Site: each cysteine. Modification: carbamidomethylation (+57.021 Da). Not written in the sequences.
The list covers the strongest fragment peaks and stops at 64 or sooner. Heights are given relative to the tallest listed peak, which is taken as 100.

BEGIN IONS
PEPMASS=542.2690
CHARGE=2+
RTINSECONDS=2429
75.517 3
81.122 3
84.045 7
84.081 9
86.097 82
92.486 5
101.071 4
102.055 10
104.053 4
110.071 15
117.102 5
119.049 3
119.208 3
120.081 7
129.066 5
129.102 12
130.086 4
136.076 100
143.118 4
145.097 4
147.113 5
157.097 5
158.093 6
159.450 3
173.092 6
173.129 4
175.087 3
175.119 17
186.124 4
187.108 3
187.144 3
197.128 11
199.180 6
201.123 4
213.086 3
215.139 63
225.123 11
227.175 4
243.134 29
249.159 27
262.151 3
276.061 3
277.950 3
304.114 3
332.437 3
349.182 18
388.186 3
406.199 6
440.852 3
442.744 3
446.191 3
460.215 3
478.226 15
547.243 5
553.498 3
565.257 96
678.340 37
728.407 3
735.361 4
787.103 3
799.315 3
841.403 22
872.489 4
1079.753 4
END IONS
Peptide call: ELYISESSR 99%
Mods: none | Cleavages seen: 7 of 8 | Residues the ladder does not order: E1-L2
Assigned peaks: 84.045 [immonium E-H2O] | 86.097 [immonium L/I] | 102.055 [a1] | 136.076 [immonium Y] | 158.093 [y1-NH3] | 173.129 [IS-CO internal] | 175.119 [y1] | 201.123 [IS internal] | 215.139 [a2] | 225.123 [b2-H2O] | 243.134 [b2] | 262.151 [y2] | 304.114 [SES internal] | 349.182 [y3] | 388.186 [b3-H2O] | 406.199 [b3] | 460.215 [y4-H2O] | 478.226 [y4] | 547.243 [y5-H2O] | 565.257 [y5] | 678.340 [y6] | 735.361 [b6] | 841.403 [y7]

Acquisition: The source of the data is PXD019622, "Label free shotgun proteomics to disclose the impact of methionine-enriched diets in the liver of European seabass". The material is from Dicentrarchus labrax. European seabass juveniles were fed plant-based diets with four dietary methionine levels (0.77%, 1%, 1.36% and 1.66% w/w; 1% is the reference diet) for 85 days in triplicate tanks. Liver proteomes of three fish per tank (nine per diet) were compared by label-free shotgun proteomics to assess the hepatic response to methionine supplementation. Digestion enzyme: trypsin. The instrument in this experiment was Q Exactive.